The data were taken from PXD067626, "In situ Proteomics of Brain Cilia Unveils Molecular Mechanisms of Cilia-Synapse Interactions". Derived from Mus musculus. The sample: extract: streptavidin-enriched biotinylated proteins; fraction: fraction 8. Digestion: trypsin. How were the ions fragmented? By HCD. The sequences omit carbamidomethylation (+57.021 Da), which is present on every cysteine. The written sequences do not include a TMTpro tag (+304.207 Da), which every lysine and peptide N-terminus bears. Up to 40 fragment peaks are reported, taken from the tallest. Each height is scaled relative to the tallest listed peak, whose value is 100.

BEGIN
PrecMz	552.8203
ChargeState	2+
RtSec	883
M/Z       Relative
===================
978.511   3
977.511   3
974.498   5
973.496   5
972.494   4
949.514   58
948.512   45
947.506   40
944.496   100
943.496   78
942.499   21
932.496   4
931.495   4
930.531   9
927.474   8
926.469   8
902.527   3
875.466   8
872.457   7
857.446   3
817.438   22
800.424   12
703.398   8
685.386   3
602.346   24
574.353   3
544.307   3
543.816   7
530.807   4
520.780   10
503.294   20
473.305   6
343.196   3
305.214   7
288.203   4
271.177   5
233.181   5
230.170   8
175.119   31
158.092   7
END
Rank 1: PAETNLR (confidence 98%)
Modified residues: only the fixed ones
Theoretical neutral mass: 1103.6260 Da
Precursor error: +0.1 ppm
Intensity explained: 25%
Precursor neutral mass: 1103.626 Da
Peak assignments:
175.119	y1
288.203	y2
503.294	y4
473.305	b2
602.346	b3
703.398	b4
817.438	b5
158.092	y1-NH3
271.177	y2-NH3
685.386	b4-H2O
574.353	a3
543.816	parent-H2O 2+
544.307	parent-NH3 2+
305.214	tag ion